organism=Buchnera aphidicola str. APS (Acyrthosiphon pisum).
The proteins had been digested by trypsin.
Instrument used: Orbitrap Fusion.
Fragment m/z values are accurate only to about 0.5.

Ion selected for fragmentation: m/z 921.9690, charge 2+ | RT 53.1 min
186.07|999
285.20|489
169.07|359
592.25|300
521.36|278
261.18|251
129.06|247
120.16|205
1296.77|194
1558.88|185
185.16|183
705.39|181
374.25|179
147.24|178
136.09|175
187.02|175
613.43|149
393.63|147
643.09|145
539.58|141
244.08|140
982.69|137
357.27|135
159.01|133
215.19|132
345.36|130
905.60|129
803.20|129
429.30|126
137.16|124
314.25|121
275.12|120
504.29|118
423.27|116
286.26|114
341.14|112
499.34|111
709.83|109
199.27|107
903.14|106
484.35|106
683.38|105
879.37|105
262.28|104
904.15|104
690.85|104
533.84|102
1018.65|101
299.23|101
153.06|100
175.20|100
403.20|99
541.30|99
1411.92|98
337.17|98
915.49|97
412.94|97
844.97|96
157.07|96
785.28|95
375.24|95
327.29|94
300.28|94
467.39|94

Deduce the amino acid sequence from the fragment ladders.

Precursor m/z = 921.9690, charge = 2+, neutral mass = 1841.923 Da.

With water plus a proton (19.018) as the starting point, the y ladder from the C-terminus reads:
y1 147.24: +128.22 = K/Q
y2 261.18: +113.94 = N
y3 374.25: +113.07 = L/I
y4 521.36: +147.11 = F
y5 592.25: +70.89 = A
y6 705.39: +113.14 = L/I
y8 905.60: +200.21 = possibly A + E, or L/I + S, or T + V
y9 1018.65: +113.05 = L/I
y11 1296.77: +278.12 = possibly D + Y, or F + M, or M + M(+15.99)
y12 1411.92: +115.15 = D
y13 1558.88: +146.96 = F
Gap between the last y ion and the whole peptide (MH+): 284.05 = possibly F + H, or H + M(+15.99), or K/Q + R

We read the b series from the N-terminus, starting from a proton (1.007):
b2 186.07: +185.06 = possibly A + N, or G + K/Q
b3 285.20: +99.13 = V

Together the steps give [185.06]VFD[278.12]L[200.21]LAFLN(K/Q), with each open stretch written as its mass. I and L are not distinguished.

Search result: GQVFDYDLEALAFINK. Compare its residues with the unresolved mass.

GQ weighs 185.080, for the gap of 185.06.
YD weighs 278.090, for the gap of 278.12.
EA weighs 200.080, for the gap of 200.21.
The whole peptide comes to 1841.920 Da, against 1841.923 measured.

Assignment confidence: near certain, 99%
Fragment ions: 120.16 is immonium F | 129.06 is y1-H2O | 136.09 is immonium Y | 147.24 is y1 | 169.07 is b2-NH3 | 186.07 is b2 | 244.08 is y2-NH3 | 261.18 is y2 | 285.20 is b3 | 357.27 is y3-NH3 | 374.25 is y3 | 504.29 is y4-NH3 | 521.36 is y4 | 592.25 is y5 | 705.39 is y6 | 905.60 is y8 | 1018.65 is y9 | 1296.77 is y11 | 1411.92 is y12 | 1558.88 is y13